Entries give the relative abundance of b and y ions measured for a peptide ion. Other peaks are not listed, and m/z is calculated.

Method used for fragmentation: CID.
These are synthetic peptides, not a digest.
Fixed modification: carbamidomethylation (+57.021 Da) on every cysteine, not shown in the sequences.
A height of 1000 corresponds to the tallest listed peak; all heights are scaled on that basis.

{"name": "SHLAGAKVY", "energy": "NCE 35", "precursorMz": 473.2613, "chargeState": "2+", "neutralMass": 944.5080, "mzs": [182.081, 225.098, 240.644, 269.143, 269.155, 281.150, 333.190, 338.182, 382.724, 409.219, 409.245, 429.745, 466.241, 480.282, 537.278, 537.303, 608.340, 665.373, 721.424, 764.441, 858.483], "intensities": [192, 780, 1, 4, 4, 224, 48, 742, 1000, 364, 364, 129, 25, 14, 487, 487, 728, 328, 833, 195, 1], "label": ["y1", "b2", "y4++", "b6++", "y5++", "y2", "b7++", "b3", "b8++", "b4", "y3", "y8++", "b5", "y4", "b6", "y5", "y6", "b7", "y7", "b8", "y8"]}

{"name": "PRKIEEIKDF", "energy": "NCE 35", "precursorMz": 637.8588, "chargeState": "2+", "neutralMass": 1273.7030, "mzs": [254.161, 281.113, 312.695, 326.171, 377.216, 382.256, 390.692, 409.208, 433.758, 495.340, 497.806, 511.282, 522.292, 555.319, 589.332, 624.383, 651.335, 753.425, 780.377, 866.509, 893.461, 994.604, 1021.556, 1109.631, 1177.658], "intensities": [28, 21, 3, 3, 13, 23, 3, 135, 118, 47, 814, 7, 116, 1000, 96, 128, 25, 345, 24, 696, 10, 63, 28, 5, 1], "label": ["b2", "y2", "b5++", "y5++", "b6++", "b3", "y6++", "y3", "b7++", "b4", "b8++", "y8++", "y4", "b9++", "y9++", "b5", "y5", "b6", "y6", "b7", "y7", "b8", "y8", "b9", "y9"]}

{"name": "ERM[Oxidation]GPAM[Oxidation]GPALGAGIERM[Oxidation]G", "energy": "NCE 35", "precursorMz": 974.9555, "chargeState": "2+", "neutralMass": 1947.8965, "mzs": [286.151, 379.176, 433.186, 490.208, 508.218, 544.282, 572.268, 587.261, 621.302, 636.297, 646.310, 658.298, 678.324, 721.350, 730.355, 749.361, 805.333, 806.383, 832.384, 862.355, 863.922, 919.467, 937.440, 959.407, 990.504, 1030.444, 1087.556, 1143.529, 1144.578, 1200.550, 1271.587, 1291.613, 1362.650, 1441.693, 1459.703, 1516.725, 1570.735, 1663.760, 1726.836], "intensities": [29, 480, 114, 56, 115, 67, 49, 46, 123, 21, 36, 123, 208, 78, 127, 102, 288, 349, 608, 351, 1000, 300, 180, 125, 11, 134, 329, 277, 601, 86, 53, 44, 31, 63, 77, 177, 457, 54, 12], "label": ["b2", "y3", "b3", "b4", "y4", "y11++", "b11++", "b5", "y5", "b13++", "y13++", "b6", "y6", "b15++", "y15++", "y7", "b7", "y8", "y17++", "b8", "b17++", "y9", "b18++", "b9", "y10", "b10", "y11", "b11", "y12", "b12", "b13", "y13", "y14", "b15", "y15", "y16", "b16", "y17", "b17"]}

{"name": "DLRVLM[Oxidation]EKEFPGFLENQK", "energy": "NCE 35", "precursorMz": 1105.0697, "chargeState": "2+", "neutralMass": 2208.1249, "mzs": [385.219, 389.214, 484.288, 518.257, 540.280, 597.372, 631.341, 639.332, 716.369, 733.370, 744.407, 778.409, 789.903, 835.431, 846.445, 863.429, 873.450, 910.966, 912.964, 932.484, 967.988, 991.014, 1001.545, 1032.017, 1047.556, 1079.552, 1130.587, 1208.595, 1277.656, 1336.690, 1374.709, 1431.730, 1465.732, 1578.798, 1612.768, 1691.883, 1725.852, 1820.925, 1824.920, 1934.968, 1981.021], "intensities": [21, 51, 21, 41, 9, 51, 59, 14, 16, 12, 34, 29, 16, 50, 30, 21, 71, 34, 35, 496, 83, 97, 142, 186, 1000, 294, 177, 88, 349, 88, 19, 21, 27, 63, 16, 49, 7, 56, 16, 17, 2], "label": ["b3", "y3", "b4", "y4", "y9++", "b5", "y5", "b10++", "b12++", "y12++", "b6", "y6", "b13++", "y7", "b14++", "y14++", "b7", "b15++", "y15++", "y8", "b16++", "y16++", "b8", "b17++", "y17++", "y9", "b9", "y10", "b10", "y11", "b11", "b12", "y12", "b13", "y13", "b14", "y14", "b15", "y15", "b16", "y16"]}

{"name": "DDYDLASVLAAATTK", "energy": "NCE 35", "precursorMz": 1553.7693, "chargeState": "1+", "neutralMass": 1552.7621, "mzs": [491.282, 509.151, 562.320, 622.235, 675.404, 693.273, 774.472, 780.305, 861.504, 879.373, 932.541, 992.457, 1045.625, 1063.494, 1134.531, 1160.652, 1205.568, 1306.616, 1323.715, 1407.664, 1438.742], "intensities": [111, 35, 303, 60, 498, 174, 153, 58, 689, 128, 305, 211, 1000, 273, 261, 84, 146, 62, 829, 25, 553], "label": ["y5", "b4", "y6", "b5", "y7", "b6", "y8", "b7", "y9", "b8", "y10", "b9", "y11", "b10", "b11", "y12", "b12", "b13", "y13", "b14", "y14"]}

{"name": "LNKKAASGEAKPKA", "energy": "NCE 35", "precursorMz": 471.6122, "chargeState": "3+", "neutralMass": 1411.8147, "mzs": [218.150, 228.134, 257.671, 313.703, 315.203, 322.192, 350.703, 356.229, 357.219, 385.730, 394.219, 443.298, 450.251, 484.324, 485.769, 514.335, 529.304, 549.817, 555.361, 593.351, 598.343, 626.398, 643.377, 650.373, 662.391, 700.399, 713.430, 770.452, 787.431, 899.495, 929.505, 970.532, 1057.600, 1098.627], "intensities": [10, 86, 285, 93, 204, 50, 115, 28, 123, 73, 797, 244, 230, 160, 93, 344, 779, 197, 33, 1000, 25, 142, 89, 222, 210, 142, 18, 11, 103, 52, 42, 39, 10, 13], "label": ["y2", "b2", "y5++", "b6++", "y3", "y6++", "y7++", "b3", "b7++", "b8++", "y8++", "y4", "b9++", "b4", "b10++", "y5", "y11++", "b11++", "b5", "y12++", "b12++", "b6", "y6", "y13++", "b13++", "y7", "b7", "b8", "y8", "b9", "y10", "b10", "y11", "b11"]}

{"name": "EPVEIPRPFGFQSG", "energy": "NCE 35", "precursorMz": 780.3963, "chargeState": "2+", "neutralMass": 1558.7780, "mzs": [227.103, 291.130, 326.171, 411.229, 438.198, 455.214, 495.220, 496.751, 533.290, 553.293, 568.298, 617.814, 635.335, 642.288, 665.350, 667.349, 699.364, 715.875, 739.341, 742.880, 821.452, 895.442, 918.504, 992.495, 1065.573, 1105.579, 1122.594, 1234.621, 1269.663, 1333.690, 1397.721], "intensities": [1, 18, 10, 1, 25, 14, 13, 36, 2, 23, 57, 59, 15, 7, 4, 25, 44, 15, 131, 36, 22, 33, 9, 1000, 7, 138, 3, 51, 14, 12, 1], "label": ["b2", "y3", "b3", "b7++", "y4", "b4", "y5", "y9++", "b9++", "y10++", "b5", "y11++", "b11++", "y6", "b6", "y12++", "b12++", "y13++", "y7", "b13++", "b7", "y8", "b8", "y9", "b9", "y10", "b10", "y11", "b11", "y12", "b12"]}

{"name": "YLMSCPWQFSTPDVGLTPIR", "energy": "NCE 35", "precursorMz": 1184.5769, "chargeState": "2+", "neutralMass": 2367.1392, "mzs": [385.256, 408.195, 486.303, 495.227, 578.322, 599.388, 655.258, 656.409, 752.311, 755.477, 808.925, 857.452, 870.504, 937.467, 938.390, 967.557, 980.983, 1066.448, 1068.605, 1103.045, 1155.637, 1213.517, 1300.549, 1302.705, 1401.597, 1430.764, 1498.649, 1613.676, 1616.843, 1712.745, 1713.896, 1769.766, 1873.927, 1882.850, 1960.959, 1983.898], "intensities": [78, 6, 64, 7, 5, 11, 59, 255, 4, 142, 7, 87, 17, 112, 48, 1000, 79, 124, 249, 23, 420, 111, 49, 442, 191, 109, 7, 43, 25, 105, 608, 3, 33, 41, 20, 63], "label": ["y3", "b3", "y4", "b4", "y11++", "y5", "b5", "y6", "b6", "y7", "y14++", "y15++", "y8", "y16++", "b7", "y9", "y17++", "b8", "y10", "y19++", "y11", "b9", "b10", "y12", "b11", "y13", "b12", "b13", "y14", "b14", "y15", "b15", "y16", "b16", "y17", "b17"]}

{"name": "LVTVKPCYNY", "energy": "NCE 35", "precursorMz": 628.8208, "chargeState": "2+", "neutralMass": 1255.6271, "mzs": [182.081, 213.160, 271.189, 296.124, 314.207, 399.731, 413.276, 459.187, 472.221, 481.262, 522.745, 538.284, 541.371, 572.279, 619.218, 638.424, 716.271, 798.454, 844.366, 943.434, 961.518, 1044.482, 1075.560], "intensities": [49, 284, 9, 219, 127, 12, 181, 80, 22, 63, 405, 507, 186, 41, 239, 8, 389, 80, 423, 231, 195, 1000, 145], "label": ["y1", "b2", "b5++", "y2", "b3", "b7++", "b4", "y3", "y7++", "b8++", "y8++", "b9++", "b5", "y9++", "y4", "b6", "y5", "b7", "y6", "y7", "b8", "y8", "b9"]}

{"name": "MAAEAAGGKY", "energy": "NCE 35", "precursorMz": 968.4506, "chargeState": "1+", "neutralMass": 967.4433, "mzs": [274.122, 310.176, 367.198, 403.165, 424.219, 474.202, 495.256, 545.239, 566.293, 602.260, 659.282, 695.336, 766.373, 787.377, 837.410], "intensities": [24, 112, 155, 95, 636, 188, 743, 395, 1000, 333, 762, 359, 600, 982, 117], "label": ["b3", "y2", "y3", "b4", "y4", "b5", "y5", "b6", "y6", "b7", "b8", "y7", "y8", "b9", "y9"]}

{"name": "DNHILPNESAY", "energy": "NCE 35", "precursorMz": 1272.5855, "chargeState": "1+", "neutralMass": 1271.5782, "mzs": [367.136, 469.193, 480.220, 583.236, 593.304, 680.289, 690.357, 793.373, 804.400, 906.457, 933.442, 1020.474, 1043.516, 1091.512, 1157.559], "intensities": [78, 6, 357, 4, 827, 984, 38, 1000, 61, 71, 358, 178, 441, 490, 455], "label": ["b3", "y4", "b4", "y5", "b5", "y6", "b6", "y7", "b7", "y8", "b8", "b9", "y9", "b10", "y10"]}

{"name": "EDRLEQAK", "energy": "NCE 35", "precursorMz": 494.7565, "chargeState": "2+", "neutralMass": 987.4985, "mzs": [147.113, 218.150, 238.129, 322.156, 346.208, 372.722, 386.185, 401.178, 421.704, 430.235, 475.251, 514.262, 588.335, 643.305, 744.436, 771.363, 842.400, 859.463], "intensities": [82, 281, 58, 40, 195, 889, 135, 161, 149, 1000, 207, 93, 125, 441, 40, 380, 545, 45], "label": ["y1", "y2", "y4++", "b5++", "y3", "y6++", "b6++", "b3", "b7++", "y7++", "y4", "b4", "y5", "b5", "y6", "b6", "b7", "y7"]}